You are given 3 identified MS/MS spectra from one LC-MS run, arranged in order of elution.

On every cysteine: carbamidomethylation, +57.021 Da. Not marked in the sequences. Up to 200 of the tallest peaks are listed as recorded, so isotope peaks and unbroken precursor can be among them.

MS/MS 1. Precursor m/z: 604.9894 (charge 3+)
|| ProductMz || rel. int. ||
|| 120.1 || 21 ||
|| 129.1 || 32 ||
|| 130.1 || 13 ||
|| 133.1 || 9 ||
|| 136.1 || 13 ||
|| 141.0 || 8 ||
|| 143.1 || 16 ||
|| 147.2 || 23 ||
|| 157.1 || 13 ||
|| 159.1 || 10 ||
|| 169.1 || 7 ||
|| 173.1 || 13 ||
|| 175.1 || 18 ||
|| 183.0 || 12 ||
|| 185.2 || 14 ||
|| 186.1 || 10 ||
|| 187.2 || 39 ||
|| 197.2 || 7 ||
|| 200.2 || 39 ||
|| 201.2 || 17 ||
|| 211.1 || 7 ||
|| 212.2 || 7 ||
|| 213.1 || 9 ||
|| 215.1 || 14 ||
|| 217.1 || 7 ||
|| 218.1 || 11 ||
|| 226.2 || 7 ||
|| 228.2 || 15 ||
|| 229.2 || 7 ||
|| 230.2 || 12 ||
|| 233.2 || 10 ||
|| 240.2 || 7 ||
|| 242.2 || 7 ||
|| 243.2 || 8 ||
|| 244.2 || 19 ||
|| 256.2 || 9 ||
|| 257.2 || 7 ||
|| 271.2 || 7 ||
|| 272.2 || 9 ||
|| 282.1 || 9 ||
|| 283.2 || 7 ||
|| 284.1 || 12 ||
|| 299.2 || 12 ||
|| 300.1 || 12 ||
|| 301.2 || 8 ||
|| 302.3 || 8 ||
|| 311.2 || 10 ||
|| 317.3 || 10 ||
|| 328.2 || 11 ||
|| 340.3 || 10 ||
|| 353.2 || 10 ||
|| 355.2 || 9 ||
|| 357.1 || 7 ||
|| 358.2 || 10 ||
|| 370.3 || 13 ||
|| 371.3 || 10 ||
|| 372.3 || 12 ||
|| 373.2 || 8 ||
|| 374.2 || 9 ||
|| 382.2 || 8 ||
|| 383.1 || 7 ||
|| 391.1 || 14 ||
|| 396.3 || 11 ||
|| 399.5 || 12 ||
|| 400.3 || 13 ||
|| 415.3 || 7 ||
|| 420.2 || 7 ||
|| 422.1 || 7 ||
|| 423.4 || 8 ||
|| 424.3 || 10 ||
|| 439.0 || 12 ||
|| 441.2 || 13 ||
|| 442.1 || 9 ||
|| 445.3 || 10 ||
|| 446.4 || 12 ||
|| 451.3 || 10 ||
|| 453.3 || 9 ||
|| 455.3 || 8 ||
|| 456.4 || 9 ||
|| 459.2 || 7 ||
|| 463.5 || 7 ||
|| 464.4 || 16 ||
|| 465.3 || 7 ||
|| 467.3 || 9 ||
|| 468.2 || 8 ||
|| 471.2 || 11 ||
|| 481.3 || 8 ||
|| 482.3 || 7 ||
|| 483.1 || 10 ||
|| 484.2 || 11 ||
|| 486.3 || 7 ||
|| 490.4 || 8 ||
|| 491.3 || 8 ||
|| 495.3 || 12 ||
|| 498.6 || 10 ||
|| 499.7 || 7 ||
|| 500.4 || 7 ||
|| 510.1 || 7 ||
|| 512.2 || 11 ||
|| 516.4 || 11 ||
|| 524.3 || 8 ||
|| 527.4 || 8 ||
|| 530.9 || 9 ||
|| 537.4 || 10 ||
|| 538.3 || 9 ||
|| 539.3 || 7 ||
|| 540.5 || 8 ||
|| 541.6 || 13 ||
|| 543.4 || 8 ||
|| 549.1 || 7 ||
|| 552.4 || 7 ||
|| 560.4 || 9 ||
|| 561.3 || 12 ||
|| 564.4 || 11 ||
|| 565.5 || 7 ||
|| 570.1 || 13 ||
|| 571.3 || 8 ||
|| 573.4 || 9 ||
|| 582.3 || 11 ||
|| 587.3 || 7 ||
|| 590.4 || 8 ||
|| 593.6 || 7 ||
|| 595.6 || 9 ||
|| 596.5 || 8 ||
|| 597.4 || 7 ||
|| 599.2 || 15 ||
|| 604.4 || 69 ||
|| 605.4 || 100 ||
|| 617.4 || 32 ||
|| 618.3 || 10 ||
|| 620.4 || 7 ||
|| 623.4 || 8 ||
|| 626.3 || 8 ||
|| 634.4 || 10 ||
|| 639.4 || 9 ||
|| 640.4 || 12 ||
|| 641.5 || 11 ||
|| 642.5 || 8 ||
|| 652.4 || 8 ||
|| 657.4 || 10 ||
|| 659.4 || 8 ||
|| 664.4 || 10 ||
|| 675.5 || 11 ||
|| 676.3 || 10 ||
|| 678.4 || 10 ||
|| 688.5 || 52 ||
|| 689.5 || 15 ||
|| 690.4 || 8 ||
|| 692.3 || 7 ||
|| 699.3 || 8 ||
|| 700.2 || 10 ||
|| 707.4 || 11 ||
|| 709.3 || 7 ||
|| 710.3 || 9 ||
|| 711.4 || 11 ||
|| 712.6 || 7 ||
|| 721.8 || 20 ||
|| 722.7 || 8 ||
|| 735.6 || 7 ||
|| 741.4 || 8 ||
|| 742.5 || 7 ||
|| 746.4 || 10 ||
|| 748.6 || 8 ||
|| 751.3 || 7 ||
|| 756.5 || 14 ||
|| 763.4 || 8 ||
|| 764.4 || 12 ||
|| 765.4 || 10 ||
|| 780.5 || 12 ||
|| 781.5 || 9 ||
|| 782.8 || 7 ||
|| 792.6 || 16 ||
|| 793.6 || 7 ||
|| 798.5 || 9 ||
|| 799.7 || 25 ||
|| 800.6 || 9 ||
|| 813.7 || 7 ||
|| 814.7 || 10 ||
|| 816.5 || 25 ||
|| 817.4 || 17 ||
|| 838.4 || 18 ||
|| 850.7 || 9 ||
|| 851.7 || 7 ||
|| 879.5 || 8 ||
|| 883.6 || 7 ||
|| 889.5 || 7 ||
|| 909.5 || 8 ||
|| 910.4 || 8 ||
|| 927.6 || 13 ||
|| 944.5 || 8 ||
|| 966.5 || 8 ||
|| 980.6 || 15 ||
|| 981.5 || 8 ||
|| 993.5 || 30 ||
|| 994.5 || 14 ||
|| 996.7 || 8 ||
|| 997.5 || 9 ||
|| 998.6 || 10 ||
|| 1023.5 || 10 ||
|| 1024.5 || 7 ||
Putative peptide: AALNAAQASAQQATAQVAK - confident, 99%
Protein: Septin (A0A913XVG2)
Residues the ladder does not order: S9-A10
Annotated peaks: y1-H2O = 129.1; b2 = 143.1; y1 = 147.2; y2-H2O = 200.2; y2 = 218.1; a3 = 228.2; b3 = 256.2; y3 = 317.3; b4 = 370.3; b5 = 441.2; y4 = 445.3; b6 = 512.2; y5 = 516.4; y6 = 617.4; y6 iso1 = 618.3; b7 = 640.4; y7 = 688.5; y7 iso1 = 689.5; b8 = 711.4; y8 = 816.5; y9 = 944.5; b11 = 997.5

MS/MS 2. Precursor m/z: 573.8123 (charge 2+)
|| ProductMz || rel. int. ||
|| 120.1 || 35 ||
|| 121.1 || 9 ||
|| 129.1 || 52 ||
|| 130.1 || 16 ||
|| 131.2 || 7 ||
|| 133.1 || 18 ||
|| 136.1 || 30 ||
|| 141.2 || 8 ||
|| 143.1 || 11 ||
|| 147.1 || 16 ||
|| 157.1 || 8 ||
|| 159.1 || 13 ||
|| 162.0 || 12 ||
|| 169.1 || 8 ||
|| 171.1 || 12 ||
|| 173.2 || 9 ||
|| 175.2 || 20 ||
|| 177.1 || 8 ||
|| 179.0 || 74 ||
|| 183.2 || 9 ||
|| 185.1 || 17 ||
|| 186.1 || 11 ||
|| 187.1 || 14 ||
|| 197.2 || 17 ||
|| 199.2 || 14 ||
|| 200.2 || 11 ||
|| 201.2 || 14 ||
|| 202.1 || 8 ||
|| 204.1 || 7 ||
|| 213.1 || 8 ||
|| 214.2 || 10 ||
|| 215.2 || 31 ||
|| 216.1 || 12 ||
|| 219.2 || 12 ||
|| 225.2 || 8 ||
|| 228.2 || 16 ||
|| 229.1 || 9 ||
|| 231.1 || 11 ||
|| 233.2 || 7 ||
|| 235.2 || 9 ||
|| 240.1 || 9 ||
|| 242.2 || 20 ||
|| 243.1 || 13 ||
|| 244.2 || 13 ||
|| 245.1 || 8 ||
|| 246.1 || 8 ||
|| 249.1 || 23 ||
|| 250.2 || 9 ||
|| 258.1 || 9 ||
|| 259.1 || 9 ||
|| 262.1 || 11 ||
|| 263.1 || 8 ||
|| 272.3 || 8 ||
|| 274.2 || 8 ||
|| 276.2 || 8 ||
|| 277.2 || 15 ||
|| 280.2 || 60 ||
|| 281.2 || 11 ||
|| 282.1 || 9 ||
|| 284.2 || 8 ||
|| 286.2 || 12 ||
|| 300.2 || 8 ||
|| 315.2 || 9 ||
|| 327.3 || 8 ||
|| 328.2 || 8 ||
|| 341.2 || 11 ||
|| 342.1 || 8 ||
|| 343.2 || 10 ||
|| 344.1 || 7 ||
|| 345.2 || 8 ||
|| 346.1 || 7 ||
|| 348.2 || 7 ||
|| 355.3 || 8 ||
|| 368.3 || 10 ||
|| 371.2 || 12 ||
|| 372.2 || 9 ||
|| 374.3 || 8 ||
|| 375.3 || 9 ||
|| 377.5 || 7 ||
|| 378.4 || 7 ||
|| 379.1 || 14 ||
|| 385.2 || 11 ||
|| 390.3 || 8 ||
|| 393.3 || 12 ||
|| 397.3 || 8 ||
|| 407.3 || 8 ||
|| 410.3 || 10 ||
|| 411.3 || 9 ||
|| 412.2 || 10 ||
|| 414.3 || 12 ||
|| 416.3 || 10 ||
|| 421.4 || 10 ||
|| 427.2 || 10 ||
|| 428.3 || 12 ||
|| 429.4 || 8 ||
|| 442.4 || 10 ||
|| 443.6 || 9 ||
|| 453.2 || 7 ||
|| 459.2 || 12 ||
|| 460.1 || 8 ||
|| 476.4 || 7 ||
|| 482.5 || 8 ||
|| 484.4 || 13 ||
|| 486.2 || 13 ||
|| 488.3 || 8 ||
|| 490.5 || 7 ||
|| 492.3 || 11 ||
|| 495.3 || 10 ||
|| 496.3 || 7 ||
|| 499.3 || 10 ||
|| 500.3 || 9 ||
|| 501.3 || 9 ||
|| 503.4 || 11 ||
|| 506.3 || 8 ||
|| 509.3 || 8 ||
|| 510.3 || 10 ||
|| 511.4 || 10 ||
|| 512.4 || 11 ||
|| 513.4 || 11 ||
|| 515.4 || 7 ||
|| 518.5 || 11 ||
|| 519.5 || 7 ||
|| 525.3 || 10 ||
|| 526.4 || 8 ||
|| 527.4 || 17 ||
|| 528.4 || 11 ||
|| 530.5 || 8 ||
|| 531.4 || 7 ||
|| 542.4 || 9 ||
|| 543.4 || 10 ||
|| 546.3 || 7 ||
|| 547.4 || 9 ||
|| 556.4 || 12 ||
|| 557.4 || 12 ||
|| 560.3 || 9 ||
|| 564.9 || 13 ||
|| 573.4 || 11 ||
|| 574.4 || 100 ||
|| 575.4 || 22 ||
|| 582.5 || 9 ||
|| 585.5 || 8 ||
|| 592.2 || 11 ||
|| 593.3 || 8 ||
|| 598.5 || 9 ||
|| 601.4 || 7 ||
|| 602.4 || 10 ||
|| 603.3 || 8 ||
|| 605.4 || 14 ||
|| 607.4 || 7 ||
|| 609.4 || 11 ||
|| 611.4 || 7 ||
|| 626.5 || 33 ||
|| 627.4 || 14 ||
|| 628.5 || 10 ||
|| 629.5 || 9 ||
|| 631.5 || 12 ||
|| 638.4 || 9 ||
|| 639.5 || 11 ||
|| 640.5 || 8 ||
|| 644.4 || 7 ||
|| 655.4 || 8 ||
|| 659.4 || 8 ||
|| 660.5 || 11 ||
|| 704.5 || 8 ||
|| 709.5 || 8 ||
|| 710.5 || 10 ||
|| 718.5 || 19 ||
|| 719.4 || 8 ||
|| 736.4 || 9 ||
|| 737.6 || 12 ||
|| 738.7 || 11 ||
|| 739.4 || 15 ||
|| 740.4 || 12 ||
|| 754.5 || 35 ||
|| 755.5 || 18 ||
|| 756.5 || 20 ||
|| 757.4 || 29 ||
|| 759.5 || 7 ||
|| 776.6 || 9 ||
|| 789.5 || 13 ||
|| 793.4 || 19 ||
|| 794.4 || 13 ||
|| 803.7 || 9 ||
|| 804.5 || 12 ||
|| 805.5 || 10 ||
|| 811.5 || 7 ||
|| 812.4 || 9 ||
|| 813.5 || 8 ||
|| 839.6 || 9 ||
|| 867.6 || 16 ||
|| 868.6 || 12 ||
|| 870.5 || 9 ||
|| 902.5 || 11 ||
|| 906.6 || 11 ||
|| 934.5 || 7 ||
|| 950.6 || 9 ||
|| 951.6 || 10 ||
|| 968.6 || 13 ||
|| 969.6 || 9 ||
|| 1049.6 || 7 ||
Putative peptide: KLGDIVQLTC - confident, 99%
Protein: VWFA domain-containing protein (A0A913XSJ3)
Residues the ladder does not order: K1-L2, G3-D4
Annotated peaks: y1 = 179.0; b2 = 242.2; y2 = 280.2; y3 = 393.3; b4 = 414.3; b5 = 527.4; parent-H2O++ = 564.9; b6 = 626.5; b6 iso1 = 627.4; b7 = 754.5; b7 iso1 = 755.5; b8 = 867.6; b9-H2O = 950.6; b9 = 968.6; b9 iso1 = 969.6

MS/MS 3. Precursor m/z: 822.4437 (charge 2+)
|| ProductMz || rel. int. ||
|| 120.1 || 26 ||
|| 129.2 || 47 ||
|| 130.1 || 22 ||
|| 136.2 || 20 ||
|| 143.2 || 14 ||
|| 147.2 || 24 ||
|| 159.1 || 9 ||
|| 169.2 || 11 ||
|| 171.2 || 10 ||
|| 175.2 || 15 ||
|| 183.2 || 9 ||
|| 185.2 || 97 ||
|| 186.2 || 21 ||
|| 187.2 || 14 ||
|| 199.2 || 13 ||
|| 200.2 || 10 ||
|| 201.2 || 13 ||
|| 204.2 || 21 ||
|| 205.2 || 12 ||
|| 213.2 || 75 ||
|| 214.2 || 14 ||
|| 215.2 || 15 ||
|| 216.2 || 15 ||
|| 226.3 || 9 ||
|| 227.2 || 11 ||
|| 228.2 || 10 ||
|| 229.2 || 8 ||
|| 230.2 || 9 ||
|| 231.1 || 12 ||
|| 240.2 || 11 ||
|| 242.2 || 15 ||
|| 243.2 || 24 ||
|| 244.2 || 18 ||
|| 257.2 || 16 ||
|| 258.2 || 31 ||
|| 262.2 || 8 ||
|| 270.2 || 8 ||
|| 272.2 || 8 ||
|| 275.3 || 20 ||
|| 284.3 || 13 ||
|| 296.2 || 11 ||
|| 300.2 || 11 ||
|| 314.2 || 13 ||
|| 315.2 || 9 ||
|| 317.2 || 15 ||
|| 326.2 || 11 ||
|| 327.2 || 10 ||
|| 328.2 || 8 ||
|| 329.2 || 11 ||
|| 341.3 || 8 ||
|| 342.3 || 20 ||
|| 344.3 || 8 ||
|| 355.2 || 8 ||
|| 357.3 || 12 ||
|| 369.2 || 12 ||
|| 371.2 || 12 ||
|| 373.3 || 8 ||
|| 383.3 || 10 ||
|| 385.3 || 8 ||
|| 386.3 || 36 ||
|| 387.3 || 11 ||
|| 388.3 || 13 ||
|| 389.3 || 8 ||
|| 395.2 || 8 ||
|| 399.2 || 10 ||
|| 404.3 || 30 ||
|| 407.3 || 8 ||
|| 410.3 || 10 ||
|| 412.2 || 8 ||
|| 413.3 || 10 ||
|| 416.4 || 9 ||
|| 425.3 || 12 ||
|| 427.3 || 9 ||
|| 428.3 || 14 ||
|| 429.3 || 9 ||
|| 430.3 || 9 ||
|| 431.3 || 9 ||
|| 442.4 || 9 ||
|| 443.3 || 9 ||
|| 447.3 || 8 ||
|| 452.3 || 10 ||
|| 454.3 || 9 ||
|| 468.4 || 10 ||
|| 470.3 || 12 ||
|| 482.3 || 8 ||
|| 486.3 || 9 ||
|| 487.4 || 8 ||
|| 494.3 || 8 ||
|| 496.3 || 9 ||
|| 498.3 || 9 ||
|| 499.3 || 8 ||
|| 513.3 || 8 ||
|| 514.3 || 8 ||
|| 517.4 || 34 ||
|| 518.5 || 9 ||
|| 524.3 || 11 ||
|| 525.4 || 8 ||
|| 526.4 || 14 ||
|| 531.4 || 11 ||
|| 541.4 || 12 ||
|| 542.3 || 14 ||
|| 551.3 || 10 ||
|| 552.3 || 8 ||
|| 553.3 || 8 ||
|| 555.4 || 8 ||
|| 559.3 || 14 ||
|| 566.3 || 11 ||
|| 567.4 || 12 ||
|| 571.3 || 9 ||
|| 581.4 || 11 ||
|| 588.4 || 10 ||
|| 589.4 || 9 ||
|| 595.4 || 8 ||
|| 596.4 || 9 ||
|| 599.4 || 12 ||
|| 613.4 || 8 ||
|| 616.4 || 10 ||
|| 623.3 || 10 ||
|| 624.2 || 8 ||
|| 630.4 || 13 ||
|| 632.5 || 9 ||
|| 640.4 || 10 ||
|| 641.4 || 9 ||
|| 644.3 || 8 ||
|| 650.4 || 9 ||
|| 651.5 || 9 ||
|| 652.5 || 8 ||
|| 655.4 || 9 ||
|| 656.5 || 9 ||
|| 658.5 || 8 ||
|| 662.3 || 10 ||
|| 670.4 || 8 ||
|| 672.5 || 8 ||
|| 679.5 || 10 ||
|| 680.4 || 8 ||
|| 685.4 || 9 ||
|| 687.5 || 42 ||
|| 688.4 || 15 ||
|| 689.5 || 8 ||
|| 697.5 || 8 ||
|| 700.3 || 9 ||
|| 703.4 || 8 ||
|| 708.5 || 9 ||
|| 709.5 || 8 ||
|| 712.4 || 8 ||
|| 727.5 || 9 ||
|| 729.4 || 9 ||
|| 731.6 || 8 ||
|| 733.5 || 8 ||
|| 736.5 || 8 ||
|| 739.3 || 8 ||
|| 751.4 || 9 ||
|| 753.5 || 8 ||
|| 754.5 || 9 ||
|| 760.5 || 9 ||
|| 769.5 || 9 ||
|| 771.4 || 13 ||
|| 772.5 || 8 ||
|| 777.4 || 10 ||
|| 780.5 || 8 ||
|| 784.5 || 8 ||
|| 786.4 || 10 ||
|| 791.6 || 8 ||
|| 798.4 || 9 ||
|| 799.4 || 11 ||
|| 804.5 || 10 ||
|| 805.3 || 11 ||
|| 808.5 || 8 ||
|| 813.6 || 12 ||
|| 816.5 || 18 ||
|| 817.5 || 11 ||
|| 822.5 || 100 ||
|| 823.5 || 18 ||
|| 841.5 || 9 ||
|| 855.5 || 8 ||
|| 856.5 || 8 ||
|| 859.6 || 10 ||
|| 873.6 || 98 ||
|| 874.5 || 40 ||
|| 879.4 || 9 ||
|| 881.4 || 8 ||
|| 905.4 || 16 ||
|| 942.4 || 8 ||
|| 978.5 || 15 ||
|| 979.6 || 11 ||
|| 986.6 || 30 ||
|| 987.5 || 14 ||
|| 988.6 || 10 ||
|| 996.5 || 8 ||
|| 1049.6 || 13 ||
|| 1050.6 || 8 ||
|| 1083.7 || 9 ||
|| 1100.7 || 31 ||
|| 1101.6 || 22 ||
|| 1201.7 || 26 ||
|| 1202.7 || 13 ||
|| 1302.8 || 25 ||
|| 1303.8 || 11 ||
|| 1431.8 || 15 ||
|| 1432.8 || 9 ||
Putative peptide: VLETTNLGEGLIEQK - confident, 99%
Protein: Spectrin alpha chain (A0A913XIN2)
Residues the ladder does not order: V1-L2
Annotated peaks: y1-H2O = 129.2; y1 = 147.2; a2 = 185.2; b2 = 213.2; y2-H2O = 257.2; y2-NH3 = 258.2; y2 = 275.3; a3 = 314.2; b3 = 342.3; y3-H2O = 386.3; y3 = 404.3; b4 = 443.3; y4 = 517.4; y4 iso1 = 518.5; b5-H2O = 526.4; y5-NH3 = 613.4; y5 = 630.4; b6-H2O = 640.4; b6 = 658.5; y6-NH3 = 670.4; y6 = 687.5; y6 iso1 = 688.4; b7-H2O = 753.5; b7-NH3 = 754.5; b7 = 771.4; b7 iso1 = 772.5; parent-H2O++ = 813.6; y7 = 816.5; y7 iso1 = 817.5; y8 = 873.6; y8 iso1 = 874.5; y9 = 986.6; y9 iso1 = 987.5; y10 = 1100.7; y10 iso1 = 1101.6; y11 = 1201.7; y11 iso1 = 1202.7; y12 = 1302.8; y12 iso1 = 1303.8; y13 = 1431.8; y13 iso1 = 1432.8

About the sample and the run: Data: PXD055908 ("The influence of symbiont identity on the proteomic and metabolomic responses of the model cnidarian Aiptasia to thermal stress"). The sample was taken from Exaiptasia diaphana. Host fraction separated from symbionts by centrifugation, freeze-dried; proteins from metabolite-extraction pellet by filter-aided prep (SDC, reduction, alkylation, trypsin), C18 desalting; nanoLC C18 gradient, Orbitrap Fusion Lumos DDA top-20 HCD, ion-trap MS2. Sample details: material: host tissue fraction (symbionts removed). The peptides come from proteins digested with trypsin. Tandem mass spectra were obtained on Orbitrap Fusion Lumos by means of HCD fragmentation. Expect fragment mass errors of up to 0.5 m/z.